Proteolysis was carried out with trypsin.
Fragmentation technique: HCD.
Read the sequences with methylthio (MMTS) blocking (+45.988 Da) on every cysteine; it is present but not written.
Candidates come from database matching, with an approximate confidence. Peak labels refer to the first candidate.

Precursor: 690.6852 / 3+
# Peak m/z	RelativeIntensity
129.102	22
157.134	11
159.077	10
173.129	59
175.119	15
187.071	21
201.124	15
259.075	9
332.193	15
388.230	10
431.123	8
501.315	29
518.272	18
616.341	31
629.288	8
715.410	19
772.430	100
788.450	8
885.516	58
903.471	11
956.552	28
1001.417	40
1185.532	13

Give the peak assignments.
y7 = 772.430 | y8 = 885.516 | b9 = 1001.417 | y5 = 616.341 | y4 = 501.315 | y9 = 956.552 | b2 = 187.071 | y6 = 715.410 | y1 = 175.119 | b11 = 1185.532 | a2 = 159.077 | y3 = 388.230 | b6 = 629.288

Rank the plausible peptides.
GEGEQKEENIAIGVDLVNR (confidence 99%)

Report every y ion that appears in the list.
y1, y3, y4, y5, y6, y7, y8 and y9.